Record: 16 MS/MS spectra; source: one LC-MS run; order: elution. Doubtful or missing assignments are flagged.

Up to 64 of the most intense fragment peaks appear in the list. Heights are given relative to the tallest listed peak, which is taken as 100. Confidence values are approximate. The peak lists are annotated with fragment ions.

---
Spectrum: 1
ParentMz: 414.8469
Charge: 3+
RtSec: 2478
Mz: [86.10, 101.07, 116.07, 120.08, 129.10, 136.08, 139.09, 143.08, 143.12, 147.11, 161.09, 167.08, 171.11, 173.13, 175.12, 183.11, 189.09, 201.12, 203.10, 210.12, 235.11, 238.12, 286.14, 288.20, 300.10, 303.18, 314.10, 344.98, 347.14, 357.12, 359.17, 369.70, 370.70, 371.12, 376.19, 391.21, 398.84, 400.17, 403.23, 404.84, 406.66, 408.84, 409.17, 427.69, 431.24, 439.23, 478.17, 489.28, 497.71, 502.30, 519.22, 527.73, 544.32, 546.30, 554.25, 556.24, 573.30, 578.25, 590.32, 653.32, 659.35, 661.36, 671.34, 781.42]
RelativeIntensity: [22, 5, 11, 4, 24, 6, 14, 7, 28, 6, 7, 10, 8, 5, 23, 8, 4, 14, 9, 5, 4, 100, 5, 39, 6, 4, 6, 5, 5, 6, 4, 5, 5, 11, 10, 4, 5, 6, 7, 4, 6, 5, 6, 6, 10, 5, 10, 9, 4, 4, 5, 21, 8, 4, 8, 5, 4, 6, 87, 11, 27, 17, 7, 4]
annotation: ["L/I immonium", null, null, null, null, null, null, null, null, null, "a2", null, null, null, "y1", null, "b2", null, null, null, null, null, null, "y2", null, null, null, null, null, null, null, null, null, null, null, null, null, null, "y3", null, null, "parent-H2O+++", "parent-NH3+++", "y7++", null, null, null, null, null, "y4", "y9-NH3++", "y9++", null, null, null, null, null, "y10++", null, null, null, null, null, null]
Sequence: STAEAENVDIR and a calcium ion in place of two protons (+37.947 Da), position not fixed by the fragments (fairly high, 90%)

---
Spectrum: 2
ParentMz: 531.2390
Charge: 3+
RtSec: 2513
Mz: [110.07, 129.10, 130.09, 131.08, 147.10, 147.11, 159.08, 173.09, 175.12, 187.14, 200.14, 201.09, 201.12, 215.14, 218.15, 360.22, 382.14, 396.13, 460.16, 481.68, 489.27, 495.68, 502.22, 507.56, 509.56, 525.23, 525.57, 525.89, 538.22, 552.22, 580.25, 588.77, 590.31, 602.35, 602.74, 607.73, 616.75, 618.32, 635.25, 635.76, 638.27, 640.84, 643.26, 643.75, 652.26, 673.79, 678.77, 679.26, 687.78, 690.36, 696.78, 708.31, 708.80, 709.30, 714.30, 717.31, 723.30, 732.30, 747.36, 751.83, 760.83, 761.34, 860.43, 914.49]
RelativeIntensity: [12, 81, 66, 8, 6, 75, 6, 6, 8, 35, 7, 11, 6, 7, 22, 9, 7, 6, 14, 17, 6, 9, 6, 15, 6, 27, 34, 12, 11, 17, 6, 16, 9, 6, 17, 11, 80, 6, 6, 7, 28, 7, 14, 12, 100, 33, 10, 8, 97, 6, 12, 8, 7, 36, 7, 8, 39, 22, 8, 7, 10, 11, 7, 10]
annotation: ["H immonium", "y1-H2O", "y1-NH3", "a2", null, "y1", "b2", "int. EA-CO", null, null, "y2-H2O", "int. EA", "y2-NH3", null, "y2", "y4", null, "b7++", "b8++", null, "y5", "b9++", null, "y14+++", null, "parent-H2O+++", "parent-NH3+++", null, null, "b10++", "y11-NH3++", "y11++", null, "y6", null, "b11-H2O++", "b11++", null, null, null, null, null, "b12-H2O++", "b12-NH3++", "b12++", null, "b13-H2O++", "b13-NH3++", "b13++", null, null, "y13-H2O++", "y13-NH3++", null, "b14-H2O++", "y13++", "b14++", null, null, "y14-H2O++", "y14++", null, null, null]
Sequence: ASQEHAEQAIEAAAK and a calcium ion in place of two protons (+37.947 Da), position not fixed by the fragments (fairly high, 90%)

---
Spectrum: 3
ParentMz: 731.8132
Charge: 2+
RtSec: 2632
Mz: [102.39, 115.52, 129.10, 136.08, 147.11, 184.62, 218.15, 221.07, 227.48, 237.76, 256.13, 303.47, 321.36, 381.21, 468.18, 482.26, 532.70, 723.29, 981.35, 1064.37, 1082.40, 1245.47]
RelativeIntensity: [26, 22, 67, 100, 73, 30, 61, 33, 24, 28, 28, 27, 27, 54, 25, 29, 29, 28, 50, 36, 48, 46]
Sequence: unknown

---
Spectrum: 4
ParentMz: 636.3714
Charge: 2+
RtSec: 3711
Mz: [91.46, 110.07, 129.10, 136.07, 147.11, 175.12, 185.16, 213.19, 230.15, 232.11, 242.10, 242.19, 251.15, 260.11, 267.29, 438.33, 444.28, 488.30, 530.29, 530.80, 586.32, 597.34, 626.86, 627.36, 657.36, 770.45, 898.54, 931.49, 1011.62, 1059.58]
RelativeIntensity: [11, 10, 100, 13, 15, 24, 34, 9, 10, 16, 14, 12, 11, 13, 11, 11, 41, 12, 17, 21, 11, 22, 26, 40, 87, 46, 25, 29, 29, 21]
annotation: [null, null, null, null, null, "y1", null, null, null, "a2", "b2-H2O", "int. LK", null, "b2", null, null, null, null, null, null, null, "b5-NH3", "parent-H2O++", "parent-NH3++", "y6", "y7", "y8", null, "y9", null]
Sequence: QMLKLPNGTIR with an M+1 precursor (high, 99%)
PTMs: none
Theoretical neutral mass: 1269.7227 Da
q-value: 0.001
Order not shown by the fragments: Q1-M2, P6-I10

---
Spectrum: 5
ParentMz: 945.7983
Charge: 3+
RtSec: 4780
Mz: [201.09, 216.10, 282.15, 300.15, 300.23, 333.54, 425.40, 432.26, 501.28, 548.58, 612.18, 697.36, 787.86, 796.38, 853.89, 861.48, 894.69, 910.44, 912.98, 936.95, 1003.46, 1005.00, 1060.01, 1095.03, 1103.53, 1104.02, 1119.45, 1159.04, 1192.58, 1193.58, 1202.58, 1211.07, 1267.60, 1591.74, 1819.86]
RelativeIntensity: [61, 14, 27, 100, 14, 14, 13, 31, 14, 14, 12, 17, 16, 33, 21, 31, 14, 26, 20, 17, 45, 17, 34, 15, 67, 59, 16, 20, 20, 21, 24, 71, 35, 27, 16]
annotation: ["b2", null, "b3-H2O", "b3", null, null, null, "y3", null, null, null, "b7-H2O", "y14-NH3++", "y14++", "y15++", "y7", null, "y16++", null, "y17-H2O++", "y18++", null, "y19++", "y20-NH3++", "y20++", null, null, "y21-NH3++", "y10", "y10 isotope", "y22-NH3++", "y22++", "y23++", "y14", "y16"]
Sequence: EAVISQSIDALDGENVSEDSKVDKER with an M+2 precursor (fairly high, 90%)
PTMs: none
Theoretical neutral mass: 2832.3625 Da
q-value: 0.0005
Order not shown by the fragments: E1-A2, S5-Q6, D9-A10, G13-V16, S17-D19, S20-D23, K24-R26

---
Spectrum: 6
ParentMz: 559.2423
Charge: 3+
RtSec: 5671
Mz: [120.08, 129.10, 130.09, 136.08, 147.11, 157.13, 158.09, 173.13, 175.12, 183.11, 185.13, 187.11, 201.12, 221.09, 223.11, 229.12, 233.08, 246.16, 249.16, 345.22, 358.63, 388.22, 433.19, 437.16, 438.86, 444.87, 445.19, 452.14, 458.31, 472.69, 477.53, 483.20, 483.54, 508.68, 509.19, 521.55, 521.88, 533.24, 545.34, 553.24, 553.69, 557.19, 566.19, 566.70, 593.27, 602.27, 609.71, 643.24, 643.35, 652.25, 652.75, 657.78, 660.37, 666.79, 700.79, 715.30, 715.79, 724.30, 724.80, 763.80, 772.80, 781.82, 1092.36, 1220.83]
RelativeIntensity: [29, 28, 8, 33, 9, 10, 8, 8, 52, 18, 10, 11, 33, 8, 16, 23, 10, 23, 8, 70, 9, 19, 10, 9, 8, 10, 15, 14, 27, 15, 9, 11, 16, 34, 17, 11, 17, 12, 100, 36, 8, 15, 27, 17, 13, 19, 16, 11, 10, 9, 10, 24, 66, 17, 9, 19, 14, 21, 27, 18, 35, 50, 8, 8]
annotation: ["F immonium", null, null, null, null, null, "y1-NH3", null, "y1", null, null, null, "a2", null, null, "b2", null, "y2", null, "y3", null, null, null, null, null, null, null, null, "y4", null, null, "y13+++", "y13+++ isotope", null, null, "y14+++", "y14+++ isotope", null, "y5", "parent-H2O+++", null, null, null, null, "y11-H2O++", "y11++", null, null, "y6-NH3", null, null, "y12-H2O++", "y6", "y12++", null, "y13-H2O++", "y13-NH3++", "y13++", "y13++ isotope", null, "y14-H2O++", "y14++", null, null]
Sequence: LDDEGSFVDDSIVAR + a calcium ion in place of two protons (+37.947 Da) (site open) (fairly high, 90%)

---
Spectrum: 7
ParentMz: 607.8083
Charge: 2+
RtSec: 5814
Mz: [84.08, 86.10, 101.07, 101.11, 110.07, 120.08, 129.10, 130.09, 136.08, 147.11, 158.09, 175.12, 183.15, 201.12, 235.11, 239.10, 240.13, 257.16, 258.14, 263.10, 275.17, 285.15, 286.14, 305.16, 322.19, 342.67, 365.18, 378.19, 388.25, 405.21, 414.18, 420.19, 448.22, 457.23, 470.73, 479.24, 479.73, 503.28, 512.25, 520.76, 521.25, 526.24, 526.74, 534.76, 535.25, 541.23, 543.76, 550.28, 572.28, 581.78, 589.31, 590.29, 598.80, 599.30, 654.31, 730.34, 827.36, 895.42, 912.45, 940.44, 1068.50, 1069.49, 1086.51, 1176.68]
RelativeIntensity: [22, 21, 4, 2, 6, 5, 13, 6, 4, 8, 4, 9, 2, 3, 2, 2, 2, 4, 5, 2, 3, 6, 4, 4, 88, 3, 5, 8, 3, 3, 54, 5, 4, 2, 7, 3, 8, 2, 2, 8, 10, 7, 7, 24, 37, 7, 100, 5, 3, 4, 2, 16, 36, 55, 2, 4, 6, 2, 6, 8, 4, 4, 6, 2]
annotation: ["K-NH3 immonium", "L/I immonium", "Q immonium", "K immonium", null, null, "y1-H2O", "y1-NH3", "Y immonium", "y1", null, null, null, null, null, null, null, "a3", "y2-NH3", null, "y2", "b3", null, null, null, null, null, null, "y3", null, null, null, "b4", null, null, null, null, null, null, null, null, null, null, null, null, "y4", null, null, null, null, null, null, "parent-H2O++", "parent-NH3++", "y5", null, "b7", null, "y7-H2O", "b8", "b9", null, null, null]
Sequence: NGIYIIDLQK + a calcium ion in place of two protons (+37.947 Da) (site open) (medium, 75%)

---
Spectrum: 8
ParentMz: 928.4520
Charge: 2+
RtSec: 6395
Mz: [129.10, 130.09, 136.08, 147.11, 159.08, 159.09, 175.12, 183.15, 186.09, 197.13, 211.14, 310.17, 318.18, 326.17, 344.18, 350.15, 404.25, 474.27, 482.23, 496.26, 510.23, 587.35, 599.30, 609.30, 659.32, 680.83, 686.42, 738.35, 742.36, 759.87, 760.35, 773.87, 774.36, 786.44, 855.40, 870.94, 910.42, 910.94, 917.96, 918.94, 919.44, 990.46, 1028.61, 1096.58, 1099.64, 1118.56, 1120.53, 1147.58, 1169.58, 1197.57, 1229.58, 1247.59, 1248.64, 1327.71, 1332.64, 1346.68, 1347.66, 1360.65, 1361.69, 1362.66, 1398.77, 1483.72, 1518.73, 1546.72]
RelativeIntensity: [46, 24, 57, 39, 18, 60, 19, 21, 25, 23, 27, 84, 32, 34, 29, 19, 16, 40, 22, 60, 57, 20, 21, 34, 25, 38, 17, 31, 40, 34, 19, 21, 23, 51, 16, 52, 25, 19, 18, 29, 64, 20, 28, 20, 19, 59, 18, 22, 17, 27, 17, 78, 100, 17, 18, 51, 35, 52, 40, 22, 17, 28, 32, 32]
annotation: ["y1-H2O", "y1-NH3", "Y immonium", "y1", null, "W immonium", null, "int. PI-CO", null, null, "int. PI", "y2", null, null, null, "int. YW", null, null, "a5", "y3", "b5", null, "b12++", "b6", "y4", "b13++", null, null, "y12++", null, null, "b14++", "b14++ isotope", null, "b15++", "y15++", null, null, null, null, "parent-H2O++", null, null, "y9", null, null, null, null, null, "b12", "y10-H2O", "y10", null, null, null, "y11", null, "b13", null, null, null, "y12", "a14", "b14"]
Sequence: DGSLHVEPIAGVYWYK with a sodium ion in place of a proton (+21.982 Da); the site is not settled (fairly high, 90%)

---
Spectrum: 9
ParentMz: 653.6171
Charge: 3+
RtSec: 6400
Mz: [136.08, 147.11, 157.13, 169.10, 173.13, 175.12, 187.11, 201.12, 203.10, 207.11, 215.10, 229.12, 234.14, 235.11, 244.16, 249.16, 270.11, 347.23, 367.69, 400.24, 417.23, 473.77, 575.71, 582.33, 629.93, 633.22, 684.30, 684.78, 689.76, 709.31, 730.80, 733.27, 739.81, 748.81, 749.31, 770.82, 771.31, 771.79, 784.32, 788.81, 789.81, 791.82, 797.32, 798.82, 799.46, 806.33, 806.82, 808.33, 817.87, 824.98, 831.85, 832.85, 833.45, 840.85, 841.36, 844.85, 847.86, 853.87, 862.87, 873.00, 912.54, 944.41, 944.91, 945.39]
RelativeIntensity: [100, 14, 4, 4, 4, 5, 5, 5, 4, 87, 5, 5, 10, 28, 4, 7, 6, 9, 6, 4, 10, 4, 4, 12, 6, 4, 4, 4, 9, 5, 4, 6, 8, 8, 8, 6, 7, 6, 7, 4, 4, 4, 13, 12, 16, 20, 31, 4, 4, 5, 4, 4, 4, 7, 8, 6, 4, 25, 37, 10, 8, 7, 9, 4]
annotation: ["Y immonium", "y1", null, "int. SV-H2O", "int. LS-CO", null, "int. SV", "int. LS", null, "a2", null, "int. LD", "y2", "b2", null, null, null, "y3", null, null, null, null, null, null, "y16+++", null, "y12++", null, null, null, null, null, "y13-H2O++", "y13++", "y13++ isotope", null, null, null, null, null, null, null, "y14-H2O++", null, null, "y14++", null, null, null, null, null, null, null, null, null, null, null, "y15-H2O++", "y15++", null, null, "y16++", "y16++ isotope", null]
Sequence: AYLDELYGTSVSC(+57.02)DLSK, carrying a calcium ion in place of two protons (+37.947 Da) at an undetermined site (fairly high, 90%)

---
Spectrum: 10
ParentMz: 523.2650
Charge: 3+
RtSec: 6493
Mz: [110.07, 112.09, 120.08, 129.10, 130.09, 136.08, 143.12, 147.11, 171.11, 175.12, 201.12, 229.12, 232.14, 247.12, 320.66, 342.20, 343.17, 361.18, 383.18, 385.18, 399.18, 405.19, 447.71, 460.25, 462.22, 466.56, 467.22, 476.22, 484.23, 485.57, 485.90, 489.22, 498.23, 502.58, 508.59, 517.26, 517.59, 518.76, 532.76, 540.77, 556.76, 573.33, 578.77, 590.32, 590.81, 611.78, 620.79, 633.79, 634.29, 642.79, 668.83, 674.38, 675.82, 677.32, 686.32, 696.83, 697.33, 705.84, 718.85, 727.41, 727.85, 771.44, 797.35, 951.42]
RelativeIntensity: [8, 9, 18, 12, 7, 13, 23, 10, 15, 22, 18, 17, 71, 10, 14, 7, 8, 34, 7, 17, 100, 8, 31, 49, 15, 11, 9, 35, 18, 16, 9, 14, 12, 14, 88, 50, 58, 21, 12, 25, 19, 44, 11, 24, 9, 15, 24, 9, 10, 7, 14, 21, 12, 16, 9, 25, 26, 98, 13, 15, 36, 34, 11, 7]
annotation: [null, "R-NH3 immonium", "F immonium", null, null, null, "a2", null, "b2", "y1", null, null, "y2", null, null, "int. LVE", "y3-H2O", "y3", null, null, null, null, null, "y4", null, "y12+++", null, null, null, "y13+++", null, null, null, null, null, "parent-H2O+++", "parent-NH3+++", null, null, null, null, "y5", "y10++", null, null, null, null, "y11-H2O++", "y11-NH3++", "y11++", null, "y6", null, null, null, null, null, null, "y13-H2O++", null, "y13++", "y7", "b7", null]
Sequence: LGIQAFEPTLVEGR with a calcium ion in place of two protons (+37.947 Da) (unlocalised) (fairly high, 90%)

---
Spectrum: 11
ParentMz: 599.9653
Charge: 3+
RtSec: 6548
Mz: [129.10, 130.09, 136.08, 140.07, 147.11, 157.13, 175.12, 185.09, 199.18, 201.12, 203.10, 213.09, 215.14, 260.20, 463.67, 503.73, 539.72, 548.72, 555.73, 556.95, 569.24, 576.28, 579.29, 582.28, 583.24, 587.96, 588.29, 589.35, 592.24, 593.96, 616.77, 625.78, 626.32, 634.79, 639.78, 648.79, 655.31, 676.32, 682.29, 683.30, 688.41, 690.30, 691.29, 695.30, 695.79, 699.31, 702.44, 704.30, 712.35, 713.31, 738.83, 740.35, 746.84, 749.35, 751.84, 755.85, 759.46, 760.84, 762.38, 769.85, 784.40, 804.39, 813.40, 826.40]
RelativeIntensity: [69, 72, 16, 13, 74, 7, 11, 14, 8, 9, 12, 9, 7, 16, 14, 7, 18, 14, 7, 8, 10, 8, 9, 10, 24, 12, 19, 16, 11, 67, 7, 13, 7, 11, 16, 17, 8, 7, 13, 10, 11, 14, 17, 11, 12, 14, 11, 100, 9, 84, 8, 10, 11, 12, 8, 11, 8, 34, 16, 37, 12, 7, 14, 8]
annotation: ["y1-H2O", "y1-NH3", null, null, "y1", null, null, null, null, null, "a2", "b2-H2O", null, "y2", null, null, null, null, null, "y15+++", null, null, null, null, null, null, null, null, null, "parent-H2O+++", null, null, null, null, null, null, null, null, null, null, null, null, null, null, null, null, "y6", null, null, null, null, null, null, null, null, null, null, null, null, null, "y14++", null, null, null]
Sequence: ETTNTPVSLDSIELIK with a calcium ion in place of two protons (+37.947 Da); the site is not settled (low, 40%)

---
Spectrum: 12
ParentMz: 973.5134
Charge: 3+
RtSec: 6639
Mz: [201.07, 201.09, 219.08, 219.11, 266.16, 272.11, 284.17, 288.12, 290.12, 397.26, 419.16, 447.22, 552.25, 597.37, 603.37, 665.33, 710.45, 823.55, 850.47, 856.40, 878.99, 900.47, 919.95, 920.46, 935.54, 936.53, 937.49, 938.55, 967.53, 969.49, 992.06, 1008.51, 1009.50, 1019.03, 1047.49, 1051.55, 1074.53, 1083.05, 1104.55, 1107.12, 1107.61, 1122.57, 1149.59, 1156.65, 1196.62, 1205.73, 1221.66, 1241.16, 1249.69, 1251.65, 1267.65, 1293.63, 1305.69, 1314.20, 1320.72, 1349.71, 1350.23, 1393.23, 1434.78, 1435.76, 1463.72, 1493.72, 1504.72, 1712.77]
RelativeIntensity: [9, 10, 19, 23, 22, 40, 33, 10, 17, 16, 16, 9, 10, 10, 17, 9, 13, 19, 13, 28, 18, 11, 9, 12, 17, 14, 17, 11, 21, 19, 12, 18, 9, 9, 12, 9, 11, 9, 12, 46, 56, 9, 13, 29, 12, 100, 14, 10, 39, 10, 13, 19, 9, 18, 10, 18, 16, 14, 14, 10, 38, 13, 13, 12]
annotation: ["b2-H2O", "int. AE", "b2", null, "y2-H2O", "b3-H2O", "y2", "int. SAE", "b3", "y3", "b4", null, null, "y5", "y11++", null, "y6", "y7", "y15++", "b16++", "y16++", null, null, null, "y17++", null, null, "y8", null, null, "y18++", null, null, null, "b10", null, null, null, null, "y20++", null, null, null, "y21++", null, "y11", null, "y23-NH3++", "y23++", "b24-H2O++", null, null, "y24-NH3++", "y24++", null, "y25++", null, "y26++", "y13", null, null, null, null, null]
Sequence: MSAEGEVTEILGHKNDPGIDILSIIHK with an M+2 precursor (high, 99%)
PTMs: none
Theoretical neutral mass: 2915.5063 Da
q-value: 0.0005
Order not shown by the fragments: G5-E6, T8-E9, H13-K14, N15-D16, P17-I19, S23-I24, H26-K27

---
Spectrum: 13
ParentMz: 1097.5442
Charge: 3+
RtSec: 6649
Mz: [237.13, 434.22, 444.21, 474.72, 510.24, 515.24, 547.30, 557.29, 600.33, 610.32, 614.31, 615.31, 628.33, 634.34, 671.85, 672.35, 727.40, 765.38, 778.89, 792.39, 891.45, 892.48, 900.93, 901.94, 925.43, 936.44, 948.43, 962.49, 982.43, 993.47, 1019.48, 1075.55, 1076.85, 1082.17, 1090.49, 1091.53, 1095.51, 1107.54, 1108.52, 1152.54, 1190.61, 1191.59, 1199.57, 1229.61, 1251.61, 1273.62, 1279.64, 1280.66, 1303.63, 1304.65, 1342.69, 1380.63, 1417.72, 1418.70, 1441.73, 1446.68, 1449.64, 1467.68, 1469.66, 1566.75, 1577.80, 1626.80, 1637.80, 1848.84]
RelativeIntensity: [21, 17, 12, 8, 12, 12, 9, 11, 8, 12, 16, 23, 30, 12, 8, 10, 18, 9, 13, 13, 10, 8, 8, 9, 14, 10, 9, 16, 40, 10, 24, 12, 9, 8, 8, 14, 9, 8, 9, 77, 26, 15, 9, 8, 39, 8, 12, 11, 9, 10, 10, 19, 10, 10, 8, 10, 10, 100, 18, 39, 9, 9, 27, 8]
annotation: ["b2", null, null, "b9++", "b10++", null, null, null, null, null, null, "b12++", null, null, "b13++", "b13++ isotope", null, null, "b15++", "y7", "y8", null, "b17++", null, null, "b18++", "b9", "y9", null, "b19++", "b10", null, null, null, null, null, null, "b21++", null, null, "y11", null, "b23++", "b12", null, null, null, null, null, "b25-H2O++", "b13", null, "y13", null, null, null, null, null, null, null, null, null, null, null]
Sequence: HVSMELGGHAPLIVDEDANLDLAVEQAMVSK with an M+2 precursor (fairly high, 85%)
PTMs: none
Theoretical neutral mass: 3287.6166 Da
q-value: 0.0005
Order not shown by the fragments: H1-V2, S3-H9, P11-L12, V14-D15, E16-D17, E25-K31

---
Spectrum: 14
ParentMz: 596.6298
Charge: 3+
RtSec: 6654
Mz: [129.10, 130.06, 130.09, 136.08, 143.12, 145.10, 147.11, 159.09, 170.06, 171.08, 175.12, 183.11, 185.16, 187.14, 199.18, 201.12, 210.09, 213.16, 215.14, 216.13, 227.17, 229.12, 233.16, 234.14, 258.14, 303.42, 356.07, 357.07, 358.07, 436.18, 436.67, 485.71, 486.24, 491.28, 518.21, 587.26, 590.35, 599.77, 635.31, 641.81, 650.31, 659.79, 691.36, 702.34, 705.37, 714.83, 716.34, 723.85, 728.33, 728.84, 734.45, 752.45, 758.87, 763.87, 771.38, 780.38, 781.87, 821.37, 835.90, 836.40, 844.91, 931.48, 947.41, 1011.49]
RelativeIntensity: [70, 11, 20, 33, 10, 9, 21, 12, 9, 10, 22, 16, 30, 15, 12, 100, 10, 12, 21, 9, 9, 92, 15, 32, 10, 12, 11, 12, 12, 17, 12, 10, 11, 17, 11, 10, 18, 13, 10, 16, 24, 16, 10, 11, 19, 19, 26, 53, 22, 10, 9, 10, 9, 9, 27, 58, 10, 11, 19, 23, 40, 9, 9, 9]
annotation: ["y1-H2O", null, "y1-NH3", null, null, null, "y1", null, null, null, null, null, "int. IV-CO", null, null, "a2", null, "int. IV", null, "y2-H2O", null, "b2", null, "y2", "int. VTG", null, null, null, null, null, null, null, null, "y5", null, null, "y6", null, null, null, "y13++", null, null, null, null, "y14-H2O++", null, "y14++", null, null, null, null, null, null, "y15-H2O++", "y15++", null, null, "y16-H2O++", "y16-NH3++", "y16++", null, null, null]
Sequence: VEIFSAGEIVDVTGVSK plus a calcium ion in place of two protons (+37.947 Da), site not determined (fairly high, 90%)

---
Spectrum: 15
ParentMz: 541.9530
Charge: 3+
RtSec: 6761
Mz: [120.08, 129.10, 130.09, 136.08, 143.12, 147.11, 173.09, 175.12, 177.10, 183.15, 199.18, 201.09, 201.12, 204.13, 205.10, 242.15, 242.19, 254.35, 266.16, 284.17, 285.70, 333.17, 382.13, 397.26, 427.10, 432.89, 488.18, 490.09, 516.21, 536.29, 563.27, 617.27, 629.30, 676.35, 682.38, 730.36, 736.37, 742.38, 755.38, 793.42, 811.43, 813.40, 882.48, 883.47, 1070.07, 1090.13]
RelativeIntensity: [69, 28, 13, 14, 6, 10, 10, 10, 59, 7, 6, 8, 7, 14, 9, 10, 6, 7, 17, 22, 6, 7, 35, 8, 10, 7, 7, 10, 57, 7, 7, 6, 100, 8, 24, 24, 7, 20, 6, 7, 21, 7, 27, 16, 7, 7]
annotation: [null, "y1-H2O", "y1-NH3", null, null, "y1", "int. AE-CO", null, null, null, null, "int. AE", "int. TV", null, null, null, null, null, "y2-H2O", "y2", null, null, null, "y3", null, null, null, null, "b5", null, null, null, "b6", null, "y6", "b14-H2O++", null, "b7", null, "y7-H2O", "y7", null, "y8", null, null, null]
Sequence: M(+15.99)TVAD(-18.01)IIAEGLDIHK (low, 55%); else M(+15.99)T(-18.01)VADIIAEGLDIHK (very low, 35%)
Positional isomers that this scan does not fully resolve.

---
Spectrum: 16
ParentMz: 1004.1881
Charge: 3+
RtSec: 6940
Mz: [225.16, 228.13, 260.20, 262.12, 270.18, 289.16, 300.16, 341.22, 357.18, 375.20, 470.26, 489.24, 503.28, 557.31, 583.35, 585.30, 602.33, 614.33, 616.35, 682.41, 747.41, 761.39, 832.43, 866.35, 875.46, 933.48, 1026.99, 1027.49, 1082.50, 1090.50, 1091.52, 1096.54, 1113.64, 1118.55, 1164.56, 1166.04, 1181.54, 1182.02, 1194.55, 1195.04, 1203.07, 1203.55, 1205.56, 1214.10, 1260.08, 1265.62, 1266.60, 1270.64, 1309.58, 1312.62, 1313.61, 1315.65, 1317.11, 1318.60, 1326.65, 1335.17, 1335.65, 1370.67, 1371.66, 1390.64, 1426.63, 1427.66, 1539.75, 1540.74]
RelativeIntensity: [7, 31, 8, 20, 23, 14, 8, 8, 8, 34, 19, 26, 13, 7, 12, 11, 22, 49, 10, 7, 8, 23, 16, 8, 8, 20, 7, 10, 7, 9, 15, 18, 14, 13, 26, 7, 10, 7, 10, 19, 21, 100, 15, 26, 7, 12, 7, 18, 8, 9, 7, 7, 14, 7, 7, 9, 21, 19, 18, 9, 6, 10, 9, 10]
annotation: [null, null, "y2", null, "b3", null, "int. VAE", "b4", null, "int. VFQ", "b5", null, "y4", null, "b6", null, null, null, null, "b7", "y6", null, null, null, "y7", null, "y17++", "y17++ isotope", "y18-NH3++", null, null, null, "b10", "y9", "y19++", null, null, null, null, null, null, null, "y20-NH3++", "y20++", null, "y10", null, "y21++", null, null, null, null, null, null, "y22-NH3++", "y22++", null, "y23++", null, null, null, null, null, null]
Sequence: GLVAEIVFQRPDAYNAFNEQMLNELK with an M+1 precursor (fairly high, 90%)
PTMs: none
Theoretical neutral mass: 3008.5066 Da
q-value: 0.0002
Order not shown by the fragments: G1-V3, F8-Q9, P11-A16, N18-E19, M21-L22, N23-E24, L25-K26

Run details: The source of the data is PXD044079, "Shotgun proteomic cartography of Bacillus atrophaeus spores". Organism of origin: Bacillus atrophaeus ATCC 9372. Sample conditions: strain: ATCC 9372; material: spores; extract: SDS-PAGE single band, trypsin digest. The protease used was trypsin. The mass spectrometer used for acquisition was Q Exactive HF.